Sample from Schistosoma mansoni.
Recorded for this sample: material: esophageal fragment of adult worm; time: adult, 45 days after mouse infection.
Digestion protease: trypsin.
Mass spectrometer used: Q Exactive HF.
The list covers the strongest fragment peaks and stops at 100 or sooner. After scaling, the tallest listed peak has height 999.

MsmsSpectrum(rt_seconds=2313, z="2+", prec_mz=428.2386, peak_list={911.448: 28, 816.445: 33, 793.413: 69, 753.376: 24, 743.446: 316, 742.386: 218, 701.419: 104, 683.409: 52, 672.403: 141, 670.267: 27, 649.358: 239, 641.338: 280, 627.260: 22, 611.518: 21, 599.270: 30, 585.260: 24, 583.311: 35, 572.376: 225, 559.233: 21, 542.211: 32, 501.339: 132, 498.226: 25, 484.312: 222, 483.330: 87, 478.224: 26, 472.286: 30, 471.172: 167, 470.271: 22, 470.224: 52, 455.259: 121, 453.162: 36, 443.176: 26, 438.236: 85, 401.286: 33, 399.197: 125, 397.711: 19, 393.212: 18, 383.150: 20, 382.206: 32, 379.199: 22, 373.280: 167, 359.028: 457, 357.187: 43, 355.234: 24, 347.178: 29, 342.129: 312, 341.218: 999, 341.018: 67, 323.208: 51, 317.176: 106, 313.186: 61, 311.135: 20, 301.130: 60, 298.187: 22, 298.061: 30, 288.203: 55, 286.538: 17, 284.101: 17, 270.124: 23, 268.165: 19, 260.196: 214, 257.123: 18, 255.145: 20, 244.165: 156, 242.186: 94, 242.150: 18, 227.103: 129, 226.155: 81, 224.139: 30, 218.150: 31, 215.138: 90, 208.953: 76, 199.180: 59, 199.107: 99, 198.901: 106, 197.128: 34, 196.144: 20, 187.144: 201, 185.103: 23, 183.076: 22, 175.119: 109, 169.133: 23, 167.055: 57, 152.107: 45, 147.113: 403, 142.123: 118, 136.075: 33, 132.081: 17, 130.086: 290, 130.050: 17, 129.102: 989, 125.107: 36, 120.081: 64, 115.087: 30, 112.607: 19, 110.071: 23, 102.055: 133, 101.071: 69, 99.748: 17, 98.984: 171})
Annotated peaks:
147.11  y1 +K
244.17  y2 +P
341.22  y3 +P
455.26  y4 +N
641.34  y5 +W
742.39  y6 +T
215.14  b2 +LT
129.10  y1-H2O
130.09  y1-NH3
226.16  y2-H2O
323.21  y3-H2O
438.24  y4-NH3
197.13  b2-H2O
187.14  a2
Rank 1: LTWNPPK
Match confidence: confident
Modified residues: none; Explained intensity: 40%; Bond coverage: 6 of 6; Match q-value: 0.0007
Likely interfering peptide: LKPEDEAQLLK (3+), giving b2 242.19, y2 260.20, y3 373.28, y4 501.34, y5 572.38, b5 583.31, y6 701.42, y7 816.45, b8 911.45